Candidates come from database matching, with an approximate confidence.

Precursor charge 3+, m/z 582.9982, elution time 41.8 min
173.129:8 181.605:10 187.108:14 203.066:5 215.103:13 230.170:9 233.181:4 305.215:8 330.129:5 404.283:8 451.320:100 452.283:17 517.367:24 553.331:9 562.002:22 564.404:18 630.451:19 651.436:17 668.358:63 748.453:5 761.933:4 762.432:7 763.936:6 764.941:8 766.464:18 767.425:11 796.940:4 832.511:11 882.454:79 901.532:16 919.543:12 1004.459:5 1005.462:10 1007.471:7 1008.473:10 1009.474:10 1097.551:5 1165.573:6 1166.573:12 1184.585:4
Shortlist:
1. (tmtpro)-FTDVDVDSIK(tmtpro) [secure, 99%]
Modified residues: a TMTpro tag on the N-terminus and a TMTpro tag on K10; Formula: C66[13C]14H129N13[15N]4O25; Error: +1.8 ppm; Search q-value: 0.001; Neutral mass: 1745.973 Da
Annotated peaks:
  187.11 int(DV-CO)
  203.07 int(DS)
  215.10 int(DV)
  305.22 tag ion
  330.13 int(DVD)
  451.32 y1
  452.28 b1
  553.33 b2
  564.40 y2
  651.44 y3
  668.36 b3
  748.45 y4-H2O
  766.46 y4
  767.43 b4
  882.45 b5
  1165.57 b8-H2O

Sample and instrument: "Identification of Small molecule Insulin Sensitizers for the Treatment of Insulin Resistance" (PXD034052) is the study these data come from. In terms of species, the sample is from Mus musculus. Experimental condition: multiplex: pooled TMTpro-16plex channels of mixed experimental conditions. Protease: trypsin. Mass spectrometer: Orbitrap Eclipse. Fragmentation method: HCD.